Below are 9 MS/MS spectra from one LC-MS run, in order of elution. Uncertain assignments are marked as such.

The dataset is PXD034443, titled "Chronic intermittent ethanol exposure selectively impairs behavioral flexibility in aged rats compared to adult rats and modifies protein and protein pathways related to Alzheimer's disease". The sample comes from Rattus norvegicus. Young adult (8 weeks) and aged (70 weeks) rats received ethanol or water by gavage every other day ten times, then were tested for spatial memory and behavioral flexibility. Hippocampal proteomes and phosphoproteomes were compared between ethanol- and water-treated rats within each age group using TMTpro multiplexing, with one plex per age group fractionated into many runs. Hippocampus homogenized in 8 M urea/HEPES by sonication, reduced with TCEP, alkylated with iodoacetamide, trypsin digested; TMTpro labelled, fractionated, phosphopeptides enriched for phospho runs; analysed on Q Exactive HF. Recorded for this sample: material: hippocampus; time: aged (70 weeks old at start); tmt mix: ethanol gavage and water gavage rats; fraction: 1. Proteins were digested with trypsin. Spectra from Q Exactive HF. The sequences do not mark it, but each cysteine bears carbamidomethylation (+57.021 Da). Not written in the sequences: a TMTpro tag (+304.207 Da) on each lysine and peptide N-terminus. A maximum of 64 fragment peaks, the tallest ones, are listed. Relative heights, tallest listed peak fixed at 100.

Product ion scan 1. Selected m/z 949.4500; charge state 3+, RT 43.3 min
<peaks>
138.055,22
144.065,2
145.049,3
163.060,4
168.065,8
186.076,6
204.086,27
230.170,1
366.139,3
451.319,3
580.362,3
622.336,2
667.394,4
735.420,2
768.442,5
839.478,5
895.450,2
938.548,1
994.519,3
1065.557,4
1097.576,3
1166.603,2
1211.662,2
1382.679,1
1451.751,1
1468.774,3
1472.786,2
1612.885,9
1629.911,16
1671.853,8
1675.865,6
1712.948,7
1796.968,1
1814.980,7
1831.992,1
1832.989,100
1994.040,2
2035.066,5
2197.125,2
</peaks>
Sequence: N(+1216.42)ICVATSEK
ID confidence: highly likely
Cleavages seen: 7 of 8; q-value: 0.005; From protein: Metabotropic glutamate receptor 2 (Grm2, P31421); Location: 232-240; Measured neutral mass: 2845.328 Da
Peak assignments:
138.055  oxonium HexNAc fragment
144.065  oxonium HexNAc fragment
168.065  oxonium HexNAc-2H2O
186.076  oxonium HexNAc-H2O
204.086  oxonium HexNAc
366.139  oxonium HexHexNAc
451.319  y1
580.362  y2
667.394  y3
768.442  y4
839.478  y5
938.548  y6
1211.662  y8
1629.911  Y0
1832.989  Y1

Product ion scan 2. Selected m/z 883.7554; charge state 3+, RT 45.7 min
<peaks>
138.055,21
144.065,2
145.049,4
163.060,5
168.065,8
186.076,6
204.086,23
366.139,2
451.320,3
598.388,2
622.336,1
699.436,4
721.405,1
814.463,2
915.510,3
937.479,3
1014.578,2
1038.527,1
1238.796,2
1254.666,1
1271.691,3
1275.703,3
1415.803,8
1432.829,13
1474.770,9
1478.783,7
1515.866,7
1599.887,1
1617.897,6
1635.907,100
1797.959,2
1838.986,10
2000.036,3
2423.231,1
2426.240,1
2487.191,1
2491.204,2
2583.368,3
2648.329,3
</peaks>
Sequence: N(+1216.42)VTDTFK
ID confidence: highly likely
Cleavages seen: 6 of 6; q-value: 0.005; Measured neutral mass: 2648.244 Da
Peak assignments:
138.055  oxonium HexNAc fragment
144.065  oxonium HexNAc fragment
168.065  oxonium HexNAc-2H2O
186.076  oxonium HexNAc-H2O
204.086  oxonium HexNAc
366.139  oxonium HexHexNAc
451.320  y1
598.388  y2
699.436  y3
814.463  y4
915.510  y5
1014.578  y6
1432.829  Y0
1635.907  Y1
1838.986  Y2

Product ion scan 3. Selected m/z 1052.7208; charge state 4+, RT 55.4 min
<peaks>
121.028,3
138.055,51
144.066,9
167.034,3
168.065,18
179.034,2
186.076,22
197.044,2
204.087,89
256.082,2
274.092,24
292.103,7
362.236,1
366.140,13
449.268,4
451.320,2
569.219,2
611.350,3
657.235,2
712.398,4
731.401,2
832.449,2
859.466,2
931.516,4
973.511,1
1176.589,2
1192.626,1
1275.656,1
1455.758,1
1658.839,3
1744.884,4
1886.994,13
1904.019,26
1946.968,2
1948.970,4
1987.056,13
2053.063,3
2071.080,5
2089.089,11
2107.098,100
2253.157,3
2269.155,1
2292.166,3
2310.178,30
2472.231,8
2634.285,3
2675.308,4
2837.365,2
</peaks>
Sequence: GSPGQTVN(+2303.84)FTCK
ID confidence: highly likely
Cleavages seen: 9 of 11; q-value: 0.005; From protein: Tyrosine-protein phosphatase non-receptor type substrate 1 (Sirpa, P97710); Location: 162-173; Measured neutral mass: 4206.854 Da
Peak assignments:
138.055  oxonium HexNAc fragment
144.066  oxonium HexNAc fragment
168.065  oxonium HexNAc-2H2O
186.076  oxonium HexNAc-H2O
204.087  oxonium HexNAc
274.092  oxonium NeuAc-H2O
292.103  oxonium NeuAc
362.236  b1
366.140  oxonium HexHexNAc
449.268  b2
451.320  y1
611.350  y2
657.235  oxonium HexHexNAcNeuAc
712.398  y3
731.401  b5
832.449  b6
859.466  y4
931.516  b7
973.511  y5
1192.626  b9
1275.656  b10-H2O
1455.758  y10
1904.019  Y0
2107.098  Y1
2253.157  Y1+Fuc
2310.178  Y2
2472.231  Y3
2634.285  Y4

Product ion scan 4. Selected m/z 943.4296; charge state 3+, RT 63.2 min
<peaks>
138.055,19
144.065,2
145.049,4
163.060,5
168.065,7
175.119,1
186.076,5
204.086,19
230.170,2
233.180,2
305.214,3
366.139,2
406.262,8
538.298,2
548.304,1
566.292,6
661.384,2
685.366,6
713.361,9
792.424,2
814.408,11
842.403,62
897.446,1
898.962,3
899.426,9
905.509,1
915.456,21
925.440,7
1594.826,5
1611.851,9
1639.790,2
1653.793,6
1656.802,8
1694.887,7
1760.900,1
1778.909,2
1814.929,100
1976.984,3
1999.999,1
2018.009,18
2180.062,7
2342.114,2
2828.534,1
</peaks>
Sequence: NELMLN(+1216.42)SSLMR
ID confidence: highly likely
Cleavages seen: 5 of 10; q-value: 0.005; Measured neutral mass: 2827.267 Da
Peak assignments:
138.055  oxonium HexNAc fragment
144.065  oxonium HexNAc fragment
168.065  oxonium HexNAc-2H2O
175.119  y1
186.076  oxonium HexNAc-H2O
204.086  oxonium HexNAc
305.214  tag ion
366.139  oxonium HexHexNAc
548.304  b2
661.384  b3
792.424  b4
905.509  b5
1611.851  Y0
1814.929  Y1
2018.009  Y2
2180.062  Y3
2342.114  Y4

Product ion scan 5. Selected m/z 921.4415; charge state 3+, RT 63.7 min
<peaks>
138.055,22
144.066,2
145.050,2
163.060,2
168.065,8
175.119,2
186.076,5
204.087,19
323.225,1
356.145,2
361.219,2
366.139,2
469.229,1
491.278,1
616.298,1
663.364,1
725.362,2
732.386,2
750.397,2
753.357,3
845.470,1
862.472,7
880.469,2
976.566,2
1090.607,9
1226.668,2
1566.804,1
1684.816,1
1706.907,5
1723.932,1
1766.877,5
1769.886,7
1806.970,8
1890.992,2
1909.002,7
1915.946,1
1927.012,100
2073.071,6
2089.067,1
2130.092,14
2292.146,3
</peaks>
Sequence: GETASLLCN(+1038.38)ISVR
ID confidence: highly likely
Cleavages seen: 6 of 12; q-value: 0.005; From protein: Immunoglobulin superfamily member 8 (Igsf8, A0A8I6ANQ3); Location: 503-515; Measured neutral mass: 2761.303 Da
Peak assignments:
138.055  oxonium HexNAc fragment
144.066  oxonium HexNAc fragment
168.065  oxonium HexNAc-2H2O
175.119  y1
186.076  oxonium HexNAc-H2O
204.087  oxonium HexNAc
361.219  y3
366.139  oxonium HexHexNAc
491.278  b2
663.364  b4
732.386  b5-H2O
750.397  b5
845.470  b6-H2O
862.472  Y0^2
976.566  b7
1723.932  Y0
1927.012  Y1
2073.071  Y1+Fuc
2130.092  Y2
2292.146  Y3

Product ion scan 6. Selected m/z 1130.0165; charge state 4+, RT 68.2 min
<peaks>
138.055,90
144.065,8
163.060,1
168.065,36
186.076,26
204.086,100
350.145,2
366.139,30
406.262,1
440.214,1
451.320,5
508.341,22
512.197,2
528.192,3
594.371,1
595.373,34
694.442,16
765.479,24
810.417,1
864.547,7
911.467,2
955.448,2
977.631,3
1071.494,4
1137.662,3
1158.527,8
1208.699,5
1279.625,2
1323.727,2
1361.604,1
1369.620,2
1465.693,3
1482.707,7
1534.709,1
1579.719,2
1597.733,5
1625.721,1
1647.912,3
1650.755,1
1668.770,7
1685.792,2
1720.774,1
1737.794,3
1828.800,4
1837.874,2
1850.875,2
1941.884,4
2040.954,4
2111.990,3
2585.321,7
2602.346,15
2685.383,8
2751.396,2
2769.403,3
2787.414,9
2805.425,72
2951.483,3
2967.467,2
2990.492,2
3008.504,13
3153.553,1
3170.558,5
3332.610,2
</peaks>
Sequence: TNSTCSPNLDACLVAVSGK carrying about 1915 Da of N-glycan of unsettled composition
ID confidence: highly likely
Measured neutral mass: 4516.037 Da
Peak assignments:
138.055  oxonium HexNAc fragment
144.065  oxonium HexNAc fragment
168.065  oxonium HexNAc-2H2O
186.076  oxonium HexNAc-H2O
204.086  oxonium HexNAc
366.139  oxonium HexHexNAc
406.262  b1
440.214  int. PNLD
451.320  y1
508.341  y2
512.197  oxonium HexHexNAcFuc
528.192  oxonium Hex2HexNAc
595.373  y3
694.442  y4
765.479  y5
864.547  y6
955.448  b6
977.631  y7
1137.662  y8
1208.699  y9
1279.625  b9
1323.727  y10
1465.693  b11
1597.733  a12
1625.721  b12
1647.912  y13
1837.874  b14
2602.346  Y0
2805.425  Y1
2951.483  Y1+Fuc
3008.504  Y2
3170.558  Y3
3332.610  Y4

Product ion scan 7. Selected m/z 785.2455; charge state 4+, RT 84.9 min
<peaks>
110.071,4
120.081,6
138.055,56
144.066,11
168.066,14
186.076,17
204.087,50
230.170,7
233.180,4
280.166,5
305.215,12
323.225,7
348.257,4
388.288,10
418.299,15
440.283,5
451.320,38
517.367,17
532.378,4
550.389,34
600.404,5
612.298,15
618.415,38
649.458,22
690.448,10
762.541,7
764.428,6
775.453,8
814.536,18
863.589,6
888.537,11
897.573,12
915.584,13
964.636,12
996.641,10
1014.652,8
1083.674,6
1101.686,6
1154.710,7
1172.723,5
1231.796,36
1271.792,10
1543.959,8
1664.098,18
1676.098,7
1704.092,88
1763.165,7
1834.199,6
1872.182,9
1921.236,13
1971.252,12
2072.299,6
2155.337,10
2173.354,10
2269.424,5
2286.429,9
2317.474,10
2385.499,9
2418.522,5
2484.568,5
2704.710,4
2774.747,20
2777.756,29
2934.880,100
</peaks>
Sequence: LVTPVTVSAVKPAVTTLVVK with O-linked sugar of composition HexNAc1 (+203.079 Da); the site is not settled
ID confidence: highly likely
Measured neutral mass: 3136.953 Da
Peak assignments:
138.055  oxonium HexNAc fragment
144.066  oxonium HexNAc fragment
168.066  oxonium HexNAc-2H2O
186.076  oxonium HexNAc-H2O
204.087  oxonium HexNAc
305.215  tag ion
418.299  b1
451.320  y1
517.367  b2
532.378  y2-H2O
550.389  y2
600.404  b3-H2O
618.415  b3
649.458  y3
690.448  int. SAVK
762.541  y4
814.536  b5
863.589  y5
897.573  b6-H2O
915.584  b6
964.636  y6
996.641  b7-H2O
1014.652  b7
1083.674  b8-H2O
1101.686  b8
1154.710  b9-H2O
1172.723  b9
1231.796  y9
1271.792  b10
1664.098  y10
1676.098  a11
1704.092  b11
1763.165  y11
1834.199  y12
1872.182  b13
1921.236  y13
1971.252  b14
2072.299  b15
2155.337  b16-H2O
2173.354  b16
2286.429  b17
2317.474  y17
2385.499  b18
2418.522  y18
2484.568  b19
2934.880  Y0

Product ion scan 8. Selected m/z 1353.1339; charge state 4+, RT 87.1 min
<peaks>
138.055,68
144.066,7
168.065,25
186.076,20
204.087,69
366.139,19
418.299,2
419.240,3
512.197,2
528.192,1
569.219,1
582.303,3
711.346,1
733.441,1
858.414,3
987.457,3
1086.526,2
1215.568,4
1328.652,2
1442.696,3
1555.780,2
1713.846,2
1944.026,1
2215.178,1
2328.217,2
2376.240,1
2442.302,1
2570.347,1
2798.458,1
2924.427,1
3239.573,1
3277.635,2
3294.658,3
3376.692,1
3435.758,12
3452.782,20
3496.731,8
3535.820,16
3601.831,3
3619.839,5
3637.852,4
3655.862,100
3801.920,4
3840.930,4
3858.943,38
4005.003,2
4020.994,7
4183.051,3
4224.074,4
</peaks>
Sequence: not identified
Measured neutral mass: 5408.506 Da

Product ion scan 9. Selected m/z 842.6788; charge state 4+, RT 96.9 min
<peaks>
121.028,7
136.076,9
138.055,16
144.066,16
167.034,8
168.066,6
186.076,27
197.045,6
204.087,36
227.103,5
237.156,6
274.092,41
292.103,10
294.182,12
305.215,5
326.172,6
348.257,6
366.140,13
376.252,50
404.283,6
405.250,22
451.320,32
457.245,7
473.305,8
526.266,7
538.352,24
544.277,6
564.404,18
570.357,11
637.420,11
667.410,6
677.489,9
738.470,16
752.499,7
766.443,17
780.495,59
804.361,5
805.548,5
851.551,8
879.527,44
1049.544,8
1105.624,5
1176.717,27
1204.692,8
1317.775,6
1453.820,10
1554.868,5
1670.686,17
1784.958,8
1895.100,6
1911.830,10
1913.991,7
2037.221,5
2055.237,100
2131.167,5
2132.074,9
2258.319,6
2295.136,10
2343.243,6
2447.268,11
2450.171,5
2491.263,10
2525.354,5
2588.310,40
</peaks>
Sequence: VFSQIPEVITVSK and O-linked sugar of composition HexNAc2Hex2NeuAc2 (+1312.455 Da), position not fixed by the fragments
ID confidence: highly likely
Measured neutral mass: 3366.686 Da
Peak assignments:
138.055  oxonium HexNAc fragment
144.066  oxonium HexNAc fragment
168.066  oxonium HexNAc-2H2O
186.076  oxonium HexNAc-H2O
204.087  oxonium HexNAc
227.103  int. PE
274.092  oxonium NeuAc-H2O
292.103  oxonium NeuAc
305.215  tag ion
326.172  int. PEV
366.140  oxonium HexHexNAc
404.283  b1
451.320  y1
538.352  y2
637.420  y3
738.470  y4
766.443  b4
851.551  y5
879.527  b5
1105.624  b7
1176.717  y8
1204.692  b8
1317.775  b9
2055.237  Y0
2258.319  Y1